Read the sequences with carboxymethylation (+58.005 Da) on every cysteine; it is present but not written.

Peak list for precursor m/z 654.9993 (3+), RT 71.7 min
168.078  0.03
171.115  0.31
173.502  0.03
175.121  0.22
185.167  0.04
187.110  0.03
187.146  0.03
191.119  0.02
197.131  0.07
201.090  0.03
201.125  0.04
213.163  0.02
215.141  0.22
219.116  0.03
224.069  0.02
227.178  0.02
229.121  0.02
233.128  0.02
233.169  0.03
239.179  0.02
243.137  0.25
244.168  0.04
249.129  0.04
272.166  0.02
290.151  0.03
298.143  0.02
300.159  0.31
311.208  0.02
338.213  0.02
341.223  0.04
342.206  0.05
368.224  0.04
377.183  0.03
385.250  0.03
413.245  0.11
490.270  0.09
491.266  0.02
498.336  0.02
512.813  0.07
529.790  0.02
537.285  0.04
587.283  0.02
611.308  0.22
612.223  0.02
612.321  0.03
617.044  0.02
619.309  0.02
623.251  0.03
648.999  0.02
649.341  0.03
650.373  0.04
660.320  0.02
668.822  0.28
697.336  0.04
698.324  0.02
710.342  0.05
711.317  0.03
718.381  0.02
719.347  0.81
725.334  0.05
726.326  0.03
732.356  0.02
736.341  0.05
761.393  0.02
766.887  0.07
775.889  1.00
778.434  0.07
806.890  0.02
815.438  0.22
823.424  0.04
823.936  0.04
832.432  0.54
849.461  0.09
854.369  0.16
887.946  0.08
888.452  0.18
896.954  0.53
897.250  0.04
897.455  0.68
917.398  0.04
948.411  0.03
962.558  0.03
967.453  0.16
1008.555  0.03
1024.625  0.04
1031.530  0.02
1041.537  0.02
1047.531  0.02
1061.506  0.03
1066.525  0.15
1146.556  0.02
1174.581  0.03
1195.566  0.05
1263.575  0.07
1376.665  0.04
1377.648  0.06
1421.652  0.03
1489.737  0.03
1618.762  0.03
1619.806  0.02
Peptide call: GIEILTDM(diox)SRPVELSDR
ID confidence: 0.90
Not ruled out: none found
Calculated monoisotopic mass: 1961.9728 Da; Cleavages seen: 14 of 16; Source protein: T-complex protein 1 subunit delta (CCT4, A0A8D0KG77); Protein positions: 144-160; Observed mass: 1961.976 Da; Order not shown by the fragments: G1-I2, S9-R10
Annotated peaks: 175.12 (y1), 290.15 (y2), 377.18 (y3), 490.27 (y4), 619.31 (y5), 718.38 (y6), 815.44 (y7), 529.79 (y9^2), 611.31 (y10^2), 668.82 (y11^2), 719.35 (y12^2), 775.89 (y13^2), 832.43 (y14^2), 896.95 (y15^2), 171.12 (b2), 300.16 (b3), 413.25 (b4), 710.34 (y12-18^2), 766.89 (y13-18^2), 823.42 (y14-18^2), 887.95 (y15-18^2), 272.17 (a3), 385.25 (a4), 649.00 (prec-18^3), 187.15 (internal LT-28), 197.13 (internal PV), 201.13 (internal LS), 215.14 (internal LT), 227.18 (internal IL), 229.12 (internal VE), 243.14 (internal IE), 342.21 (internal VEL), 897.46 (y15^2 isotope)

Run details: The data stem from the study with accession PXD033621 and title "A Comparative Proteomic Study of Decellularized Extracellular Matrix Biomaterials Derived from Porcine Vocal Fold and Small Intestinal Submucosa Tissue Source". Taxon: Sus scrofa. The study compares the proteomes of decellularized extracellular matrix (dECM) biomaterials from two porcine tissue sources. Native vocal fold tissue, vocal fold dECM, and a commercial small intestinal submucosa dECM were each analysed in six runs. Sample conditions: material: small intestinal submucosa; treatment: decellularized (commercial). Enzyme: trypsin. The mass spectrometer was Orbitrap Fusion.